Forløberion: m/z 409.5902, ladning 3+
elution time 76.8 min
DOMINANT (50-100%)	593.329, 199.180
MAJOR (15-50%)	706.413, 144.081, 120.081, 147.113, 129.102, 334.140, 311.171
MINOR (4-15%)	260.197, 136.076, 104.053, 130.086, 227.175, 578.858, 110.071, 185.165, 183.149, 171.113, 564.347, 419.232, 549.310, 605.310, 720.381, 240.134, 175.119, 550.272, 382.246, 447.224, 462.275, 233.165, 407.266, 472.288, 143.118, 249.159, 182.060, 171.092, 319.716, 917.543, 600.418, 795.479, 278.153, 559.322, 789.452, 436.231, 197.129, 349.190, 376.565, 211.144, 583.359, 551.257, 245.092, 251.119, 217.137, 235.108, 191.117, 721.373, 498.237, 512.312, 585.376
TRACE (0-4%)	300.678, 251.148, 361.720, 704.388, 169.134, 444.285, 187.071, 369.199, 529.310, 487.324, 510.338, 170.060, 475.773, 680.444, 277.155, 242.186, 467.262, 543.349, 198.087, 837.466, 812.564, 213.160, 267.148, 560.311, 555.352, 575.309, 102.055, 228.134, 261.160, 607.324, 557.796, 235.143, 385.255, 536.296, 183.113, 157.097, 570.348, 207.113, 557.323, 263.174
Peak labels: 147.113 y1, 129.102 y1-H2O, 104.053 imm(M), 130.086 y1-NH3, 564.347 y10²⁺, 462.275 y4, 917.543 y8, 278.153 y2, 789.452 y7, 197.129 b2, 349.190 y3, 376.565 y10³⁺, 211.144 b4-NH3²⁺, 169.134 a2
Peptide matches:
  VPLKDVLLAMK	probable, 90%
PTMs: none; Molecular formula: C57H103N13O14S; Explained intensity: 16%; Bond coverage: 8 of 10; Neutral mass: 1225.749 Da

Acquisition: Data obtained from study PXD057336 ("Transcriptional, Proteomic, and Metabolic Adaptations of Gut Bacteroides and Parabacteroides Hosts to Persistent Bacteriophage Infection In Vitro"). Proteins were digested with trypsin. The peptide ions were fragmented by HCD; the mass spectrometer was Orbitrap Exploris 480.